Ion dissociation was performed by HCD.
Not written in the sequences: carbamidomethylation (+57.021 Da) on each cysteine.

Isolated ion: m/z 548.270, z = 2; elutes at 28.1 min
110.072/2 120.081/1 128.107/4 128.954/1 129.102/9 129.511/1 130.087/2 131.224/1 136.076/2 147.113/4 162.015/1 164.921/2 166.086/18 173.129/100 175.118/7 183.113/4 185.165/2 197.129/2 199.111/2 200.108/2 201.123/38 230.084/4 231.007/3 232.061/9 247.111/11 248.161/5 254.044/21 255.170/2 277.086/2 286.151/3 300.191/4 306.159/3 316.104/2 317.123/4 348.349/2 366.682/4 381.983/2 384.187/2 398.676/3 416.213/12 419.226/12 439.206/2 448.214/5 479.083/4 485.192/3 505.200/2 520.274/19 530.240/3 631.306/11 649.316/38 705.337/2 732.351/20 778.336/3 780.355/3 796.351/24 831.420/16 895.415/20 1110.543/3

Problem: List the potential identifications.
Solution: SIVM(ox)ETGNTK
P(correct): 99%

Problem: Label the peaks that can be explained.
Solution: 129.102 (y1-18) | 130.087 (y1-17) | 147.113 (y1) | 173.129 (a2) | 183.113 (b2-18) | 201.123 (b2) | 247.111 (int VM(ox)) | 248.161 (y2) | 277.086 (int M(ox)E) | 300.191 (b3) | 366.682 (y7-64^2+) | 398.676 (y7^2+) | 416.213 (y8-64^2+) | 419.226 (y4) | 439.206 (y8-18^2+) | 448.214 (y8^2+) | 520.274 (y5) | 631.306 (y6-18) | 649.316 (y6) | 732.351 (y7-64) | 778.336 (y7-18) | 796.351 (y7) | 831.420 (y8-64) | 895.415 (y8)

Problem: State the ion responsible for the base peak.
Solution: The peak at m/z 173.129 is assigned to a2, which represents the first 2 residues (SI), charge 1+, minus CO.

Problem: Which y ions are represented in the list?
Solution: y1, y2, y4, y5, y6, y7 and y8.

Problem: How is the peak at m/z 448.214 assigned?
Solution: The ion y8^2+ gives the peak at m/z 448.214; it corresponds to the last 8 residues (VMETGNTK), charge 2+.

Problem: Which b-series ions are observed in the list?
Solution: b2 and b3.